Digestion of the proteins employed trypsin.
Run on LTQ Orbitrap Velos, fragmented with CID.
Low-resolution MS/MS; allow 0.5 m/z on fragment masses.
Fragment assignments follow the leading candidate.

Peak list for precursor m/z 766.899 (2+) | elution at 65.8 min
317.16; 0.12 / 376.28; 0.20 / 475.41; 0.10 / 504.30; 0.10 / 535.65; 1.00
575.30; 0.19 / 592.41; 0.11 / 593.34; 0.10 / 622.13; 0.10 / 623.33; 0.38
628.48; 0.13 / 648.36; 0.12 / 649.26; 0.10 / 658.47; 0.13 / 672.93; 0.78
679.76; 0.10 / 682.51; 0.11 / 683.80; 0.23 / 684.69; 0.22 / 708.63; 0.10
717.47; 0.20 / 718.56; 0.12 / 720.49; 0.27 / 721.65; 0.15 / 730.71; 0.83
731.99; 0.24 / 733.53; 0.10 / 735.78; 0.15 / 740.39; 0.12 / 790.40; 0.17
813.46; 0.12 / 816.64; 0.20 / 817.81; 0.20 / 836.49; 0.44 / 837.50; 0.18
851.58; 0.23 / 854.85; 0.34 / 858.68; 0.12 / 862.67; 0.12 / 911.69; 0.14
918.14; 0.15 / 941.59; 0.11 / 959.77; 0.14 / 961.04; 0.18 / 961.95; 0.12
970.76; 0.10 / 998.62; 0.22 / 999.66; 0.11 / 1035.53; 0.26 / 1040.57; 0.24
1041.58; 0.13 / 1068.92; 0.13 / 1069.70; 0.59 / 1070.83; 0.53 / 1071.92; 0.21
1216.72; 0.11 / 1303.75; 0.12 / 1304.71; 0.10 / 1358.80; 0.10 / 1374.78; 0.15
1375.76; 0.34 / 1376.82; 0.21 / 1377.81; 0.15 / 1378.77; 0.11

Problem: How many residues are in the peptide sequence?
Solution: Peptide length = 10 residues.

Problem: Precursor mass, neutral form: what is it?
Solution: 1531.783 Da, obtained as 2 × (m/z − 1.00728).

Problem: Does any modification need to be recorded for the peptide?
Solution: Yes, it bears a TMT 6/10/11-plex tag on the N-terminus.

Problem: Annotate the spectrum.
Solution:
* 682.51 = y5
* 813.46 = y6
* 941.59 = y7
* 1069.70 = y8
* 535.65 = y8^2+
* 1216.72 = y9
* 592.41 = b3
* 720.49 = b4
* 851.58 = b5
* 998.62 = b6
* 1358.80 = b9
* 721.65 = b4 iso1
* 999.66 = b6 iso1

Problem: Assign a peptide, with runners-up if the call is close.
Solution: (tmt)-SFQQMFFNVR
ID confidence: near certain, 99%

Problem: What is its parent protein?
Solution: Uncharacterized protein (PECAL_1P32800, A0A8J2SAS7), residues 149 to 158 (shared; other genes: 1).